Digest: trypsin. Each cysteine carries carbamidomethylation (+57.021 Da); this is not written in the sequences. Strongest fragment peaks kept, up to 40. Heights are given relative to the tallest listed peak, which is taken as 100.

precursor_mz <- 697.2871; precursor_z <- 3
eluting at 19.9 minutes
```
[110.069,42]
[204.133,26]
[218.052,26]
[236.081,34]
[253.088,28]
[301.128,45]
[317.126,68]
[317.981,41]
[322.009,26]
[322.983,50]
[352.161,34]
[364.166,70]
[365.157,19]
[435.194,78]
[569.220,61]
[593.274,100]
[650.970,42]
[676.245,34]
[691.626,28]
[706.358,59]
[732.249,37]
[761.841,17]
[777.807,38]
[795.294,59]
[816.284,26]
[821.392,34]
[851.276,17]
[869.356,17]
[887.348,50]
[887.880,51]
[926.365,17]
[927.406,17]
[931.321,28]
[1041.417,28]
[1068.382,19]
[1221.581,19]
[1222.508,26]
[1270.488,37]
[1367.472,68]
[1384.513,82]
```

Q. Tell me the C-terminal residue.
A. Lysine, written K.

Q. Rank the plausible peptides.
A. {"CGVHDYHGDNNDLGTACGK": "99%"}

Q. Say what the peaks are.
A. {"110.07": "Imm-H", "204.13": "y2", "301.13": "int YH", "317.13": "b3", "352.16": "int VHD", "364.17": "y3", "435.19": "y4", "569.22": "b5", "593.27": "y6", "706.36": "y7", "777.81": "b14++", "821.39": "y8", "926.37": "b8", "1367.47": "b12-NH3", "1384.51": "b12"}